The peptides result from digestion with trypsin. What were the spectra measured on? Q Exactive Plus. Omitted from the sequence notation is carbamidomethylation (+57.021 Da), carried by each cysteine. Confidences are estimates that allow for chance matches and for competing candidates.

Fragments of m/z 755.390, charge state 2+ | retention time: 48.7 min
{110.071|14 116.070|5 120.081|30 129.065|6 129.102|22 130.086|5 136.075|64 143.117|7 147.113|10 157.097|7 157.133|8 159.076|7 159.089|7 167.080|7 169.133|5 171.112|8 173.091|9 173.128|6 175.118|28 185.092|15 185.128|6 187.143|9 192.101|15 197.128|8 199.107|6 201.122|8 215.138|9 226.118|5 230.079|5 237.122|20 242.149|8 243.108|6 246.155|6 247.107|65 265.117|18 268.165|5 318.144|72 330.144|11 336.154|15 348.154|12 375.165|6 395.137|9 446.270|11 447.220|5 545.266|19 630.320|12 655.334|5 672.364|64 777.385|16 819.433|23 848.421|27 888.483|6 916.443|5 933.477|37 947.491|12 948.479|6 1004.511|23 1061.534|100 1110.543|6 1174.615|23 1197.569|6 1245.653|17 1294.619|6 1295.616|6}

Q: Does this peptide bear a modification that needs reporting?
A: No, none.

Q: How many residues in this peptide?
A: 14 amino acid residues.

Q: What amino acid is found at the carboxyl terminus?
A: Arginine, symbol R.

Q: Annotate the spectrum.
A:
* 175.118 = y_1 +R
* 246.155 = y_2 +A
* 446.270 = y_4 +TV
* 672.364 = y_6 +PE
* 819.433 = y_7 +F
* 933.477 = y_8 +N
* 1004.511 = y_9 +A
* 1061.534 = y_10 +G
* 1174.615 = y_11 +L
* 1245.653 = y_12 +A
* 265.117 = b_2 +YT
* 336.154 = b_3 +A
* 655.334 = y_6-NH3
* 916.443 = y_8-NH3
* 247.107 = b_2-H2O
* 318.144 = b_3-H2O
* 237.122 = a_2
* 129.065 = GA internal
* 143.117 = LG-CO internal
* 157.133 = AL-CO internal
* 171.112 = LG internal
* 173.091 = TA internal
* 173.128 = TV-CO internal
* 185.128 = AL internal
* 201.122 = TV internal
* 242.149 = ALG internal
* 243.108 = GAN internal
* 120.081 = F immonium
* 136.075 = Y immonium

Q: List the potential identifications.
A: YTALGANFPETVAR
Posterior probability: 99%
Lower-ranked matches: none in contention